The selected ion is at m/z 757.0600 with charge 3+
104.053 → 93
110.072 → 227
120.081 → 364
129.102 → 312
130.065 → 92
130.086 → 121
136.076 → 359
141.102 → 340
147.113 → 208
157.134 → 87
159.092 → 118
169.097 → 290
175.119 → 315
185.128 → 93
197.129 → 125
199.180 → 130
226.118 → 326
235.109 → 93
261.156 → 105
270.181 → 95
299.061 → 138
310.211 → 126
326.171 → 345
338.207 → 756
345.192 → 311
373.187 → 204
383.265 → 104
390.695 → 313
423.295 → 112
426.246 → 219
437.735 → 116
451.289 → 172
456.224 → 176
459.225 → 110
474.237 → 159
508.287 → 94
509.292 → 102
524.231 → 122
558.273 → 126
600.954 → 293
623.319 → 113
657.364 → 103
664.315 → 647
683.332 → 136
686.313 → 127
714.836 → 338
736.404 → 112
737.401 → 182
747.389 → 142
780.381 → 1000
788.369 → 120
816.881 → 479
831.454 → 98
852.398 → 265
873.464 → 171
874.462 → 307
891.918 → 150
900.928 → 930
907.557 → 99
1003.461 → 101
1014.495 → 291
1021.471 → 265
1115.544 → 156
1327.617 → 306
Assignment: QILLPAGFTPDTPHPPC[Carbamidomethyl]PPGR picked at isotope +1 (0.90)
Mods: carbamidomethylation on C17 | Cleavages seen: 13 of 20 | Protein match: Ciliary microtubule inner protein 2A (CIMIP2A, Q6J272) | Protein positions: 123-143
Explained peaks:
110.072  H immonium
120.081  F immonium
141.102  internal PA-CO
169.097  internal PA
175.119  y1+
226.118  internal PAG
338.207  b3-NH3+
373.187  internal PAGF
390.695  y7++
426.246  y4+
451.289  b4-NH3+
459.225  y8++
474.237  internal PAGFT
558.273  y10++
664.315  y12++
683.332  y6+
714.836  y13++
780.381  y7+
788.369  y14++
816.881  y15++
852.398  y16++
891.918  y17-H2O++
900.928  y17++
1014.495  y9+
1115.544  y10+
1327.617  y12+

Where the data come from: This one is from Homo sapiens. Recorded for this sample: material: ejaculated spermatozoa. Digestion protease: trypsin. The method of fragmentation was HCD.